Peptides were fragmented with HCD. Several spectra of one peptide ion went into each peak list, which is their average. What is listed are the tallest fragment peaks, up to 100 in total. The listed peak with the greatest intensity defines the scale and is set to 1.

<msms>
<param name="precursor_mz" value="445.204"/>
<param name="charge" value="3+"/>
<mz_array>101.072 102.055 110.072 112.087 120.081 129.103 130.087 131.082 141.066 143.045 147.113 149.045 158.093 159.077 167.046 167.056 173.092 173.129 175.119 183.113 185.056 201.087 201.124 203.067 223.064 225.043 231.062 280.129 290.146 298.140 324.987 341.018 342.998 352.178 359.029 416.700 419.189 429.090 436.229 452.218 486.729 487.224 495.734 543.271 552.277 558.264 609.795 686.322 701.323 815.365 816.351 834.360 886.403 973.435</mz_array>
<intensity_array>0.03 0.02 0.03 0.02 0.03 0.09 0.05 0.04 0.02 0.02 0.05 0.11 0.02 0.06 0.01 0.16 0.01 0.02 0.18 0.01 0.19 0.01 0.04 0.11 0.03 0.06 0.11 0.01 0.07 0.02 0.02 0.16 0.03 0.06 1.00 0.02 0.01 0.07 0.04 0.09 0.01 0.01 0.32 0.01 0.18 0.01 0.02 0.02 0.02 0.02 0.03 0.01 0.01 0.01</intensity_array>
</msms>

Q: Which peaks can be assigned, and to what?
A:
ion	m/z
imm. Q	101.072
imm. E	102.055
imm. R-NH3	112.087
y1-NH3	158.093
y1	175.119
a2	203.067
b2	231.062
y2	290.146
y5²⁺	352.178
y6²⁺	416.700
y3	419.189
y7²⁺	452.218
y8-H2O²⁺	486.729
y8-NH3²⁺	487.224
y8²⁺	495.734
y9-H2O²⁺	543.271
y9²⁺	552.277
y4-NH3	558.264
y10²⁺	609.795
y5-NH3	686.322
y6-NH3	815.365
y7-NH3	886.403
y8-NH3	973.435

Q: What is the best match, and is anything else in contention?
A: DDLSAEQREDR (0.99)

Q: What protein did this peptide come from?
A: Lipopolysaccharide export system ATP-binding protein LptB (lptB, P0A9V1), residues 107 to 117.

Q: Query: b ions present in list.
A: b2.

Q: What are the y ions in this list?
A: y1, y2, y3, y5, y6, y7, y8, y9 and y10.